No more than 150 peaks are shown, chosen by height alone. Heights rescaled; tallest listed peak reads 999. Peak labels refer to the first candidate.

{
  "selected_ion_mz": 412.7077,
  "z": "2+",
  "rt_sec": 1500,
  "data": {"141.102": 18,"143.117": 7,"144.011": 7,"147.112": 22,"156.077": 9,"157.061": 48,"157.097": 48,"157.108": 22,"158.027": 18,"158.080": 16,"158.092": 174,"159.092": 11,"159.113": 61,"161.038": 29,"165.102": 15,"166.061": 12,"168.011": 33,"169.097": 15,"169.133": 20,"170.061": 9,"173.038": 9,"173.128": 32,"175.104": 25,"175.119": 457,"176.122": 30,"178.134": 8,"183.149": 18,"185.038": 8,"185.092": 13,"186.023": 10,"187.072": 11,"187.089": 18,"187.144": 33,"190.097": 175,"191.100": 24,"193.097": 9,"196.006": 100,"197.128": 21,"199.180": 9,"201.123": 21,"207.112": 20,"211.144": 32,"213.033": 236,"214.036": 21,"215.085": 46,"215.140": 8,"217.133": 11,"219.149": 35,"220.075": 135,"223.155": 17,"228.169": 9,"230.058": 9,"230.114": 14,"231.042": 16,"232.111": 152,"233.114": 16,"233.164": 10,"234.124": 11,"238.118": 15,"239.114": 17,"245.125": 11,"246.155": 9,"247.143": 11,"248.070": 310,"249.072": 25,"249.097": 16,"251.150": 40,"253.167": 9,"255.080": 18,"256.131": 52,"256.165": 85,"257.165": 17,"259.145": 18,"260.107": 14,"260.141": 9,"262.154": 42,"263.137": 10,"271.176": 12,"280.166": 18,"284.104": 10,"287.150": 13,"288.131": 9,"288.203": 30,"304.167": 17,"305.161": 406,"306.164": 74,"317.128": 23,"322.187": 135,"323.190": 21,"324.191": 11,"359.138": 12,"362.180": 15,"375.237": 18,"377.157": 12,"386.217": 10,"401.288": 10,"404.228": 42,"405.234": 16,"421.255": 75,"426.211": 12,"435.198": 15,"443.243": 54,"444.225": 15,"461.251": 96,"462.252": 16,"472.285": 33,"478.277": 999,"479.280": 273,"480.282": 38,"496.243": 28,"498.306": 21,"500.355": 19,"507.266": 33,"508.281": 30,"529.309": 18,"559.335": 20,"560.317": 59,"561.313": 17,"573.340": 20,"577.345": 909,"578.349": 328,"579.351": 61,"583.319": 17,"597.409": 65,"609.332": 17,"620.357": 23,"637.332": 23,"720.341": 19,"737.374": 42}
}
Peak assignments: 175.12 -> y1 +R | 322.19 -> y2 +F | 421.26 -> y3 +V | 478.28 -> y4 +G | 577.35 -> y5 +V | 737.37 -> y6 +C[+57.0215] | 248.07 -> b2 +SC[+57.0215] | 157.11 -> y1-H2O | 158.09 -> y1-NH3 | 305.16 -> y2-NH3 | 404.23 -> y3-NH3 | 461.25 -> y4-NH3 | 560.32 -> y5-NH3 | 230.06 -> b2-H2O | 220.08 -> a2 | 157.10 -> int VG | 219.15 -> int VF-CO | 232.11 -> int C[+57.0215]V-CO | 247.14 -> int VF | 256.17 -> int VGV | 260.11 -> int C[+57.0215]V | 304.17 -> int GVF | 317.13 -> int C[+57.0215]VG | 176.12 -> y1 M+1 | 233.11 -> int C[+57.0215]V-CO M+1 | 249.07 -> b2 M+1 | 257.17 -> int VGV M+1 | 306.16 -> y2-NH3 M+1 | 323.19 -> y2 M+1 | 405.23 -> y3-NH3 M+1 | 462.25 -> y4-NH3 M+1 | 479.28 -> y4 M+1 | 480.28 -> y4 M+2 | 578.35 -> y5 M+1 | 579.35 -> y5 M+2
Sequences that fit:
  SC[+57.0215]VGVFR: 0.99
Chemical formula: C35H57N11O10S
Calculated monoisotopic mass: 823.4011 Da
Mass error: -0.3 ppm
Bonds covered: 6 of 6
Organism: Madurella mycetomatis
Cleavage: one end was not made by the enzyme

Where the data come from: The biological source of the sample is Madurella mycetomatis. Mycelia grown 7 days in iron-deplete medium, ground in liquid nitrogen, SDS lysis, FASP tryptic digest; 250 ng peptides on Dionex RSLCnano with Q Exactive, 2 h 13 min gradient, Top15 DDA; Proteome Discoverer search. Sample conditions: strain: MM55; material: mycelia; treatment: iron limitation; time: 7 days; medium: iron-deplete yeast nitrogen base with glucose and glutamine, pH 6.5; extract: SDS lysate, FASP tryptic digest. Proteins were subjected to digestion with trypsin. Note that the data were acquired on Q Exactive with HCD fragmentation.